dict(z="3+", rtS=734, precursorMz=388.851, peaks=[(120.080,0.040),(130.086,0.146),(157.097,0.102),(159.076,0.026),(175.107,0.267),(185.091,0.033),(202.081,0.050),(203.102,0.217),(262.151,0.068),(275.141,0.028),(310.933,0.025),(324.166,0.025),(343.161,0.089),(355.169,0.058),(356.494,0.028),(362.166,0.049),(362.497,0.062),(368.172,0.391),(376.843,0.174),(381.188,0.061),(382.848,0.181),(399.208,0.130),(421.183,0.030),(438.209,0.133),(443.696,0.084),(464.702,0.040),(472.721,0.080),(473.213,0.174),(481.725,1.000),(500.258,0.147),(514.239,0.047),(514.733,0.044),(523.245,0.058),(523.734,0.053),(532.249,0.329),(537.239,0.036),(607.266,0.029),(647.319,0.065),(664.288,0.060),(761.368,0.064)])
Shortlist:
1. TTSNNFTHSR [0.99]
Mods: none; Residues whose order the peaks leave open: S9-R10
Fragment assignments: imm F (120.080); a2 (175.107); b2-H2O (185.091); int SN (202.081); b2 (203.102); y2 (262.151); y5++ (324.166); y9+++ (355.169); y6++ (381.188); p-H2O+++ (382.848); y3 (399.208); y7++ (438.209); y8-H2O++ (472.721); y8-NH3++ (473.213); y8++ (481.725); y4 (500.258); y9-H2O++ (523.245); y9-NH3++ (523.734); y9++ (532.249); y5 (647.319); y6 (761.368)

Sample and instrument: Recorded for this sample: run type: standard. Ion dissociation was performed by HCD. Source: synthetic peptides.